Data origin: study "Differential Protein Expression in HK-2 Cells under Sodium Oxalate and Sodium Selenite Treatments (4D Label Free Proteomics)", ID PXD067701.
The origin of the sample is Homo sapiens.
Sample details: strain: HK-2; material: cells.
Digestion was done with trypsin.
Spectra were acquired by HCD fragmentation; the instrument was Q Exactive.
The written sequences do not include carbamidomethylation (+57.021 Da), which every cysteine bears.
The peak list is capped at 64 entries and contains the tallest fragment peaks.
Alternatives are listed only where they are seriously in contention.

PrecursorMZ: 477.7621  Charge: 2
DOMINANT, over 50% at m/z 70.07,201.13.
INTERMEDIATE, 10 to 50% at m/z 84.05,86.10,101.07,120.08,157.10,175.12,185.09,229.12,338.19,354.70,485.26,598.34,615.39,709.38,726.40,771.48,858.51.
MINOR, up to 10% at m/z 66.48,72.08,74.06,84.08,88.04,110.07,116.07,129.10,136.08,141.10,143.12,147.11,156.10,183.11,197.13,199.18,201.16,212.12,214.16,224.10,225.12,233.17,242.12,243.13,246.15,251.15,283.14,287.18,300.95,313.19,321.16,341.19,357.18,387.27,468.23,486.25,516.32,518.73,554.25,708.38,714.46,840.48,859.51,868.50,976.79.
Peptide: DLQLFYR
Assignment confidence: almost certain, 99%
Not ruled out: n/a
PTMs: none; Elemental formula: C45H67N11O12; Theoretical neutral mass: 953.4971 Da; Matched intensity: 54%; Bond coverage: 5 of 6; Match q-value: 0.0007; From protein: Spectrin alpha chain, non-erythrocytic 1 (SPTAN1, Q13813); Location: 468-474; Observed mass: 953.510 Da; Cleavage: one end was not made by the enzyme; Residues whose order the peaks leave open: D1-L2
Assigned peaks: a2 201.13 | y4 598.34 | Imm-L/I 86.10 | y5 726.40 | Imm-Q 101.07 | y3 485.26 | y1 175.12 | b2 229.12 | Imm-F 120.08 | y5-NH3 709.38 | y2 338.19 | Imm-Q-NH3 84.05 | b3 357.18 | y2-NH3 321.16 | a1 88.04 | Imm-Y 136.08 | y3-NH3 468.23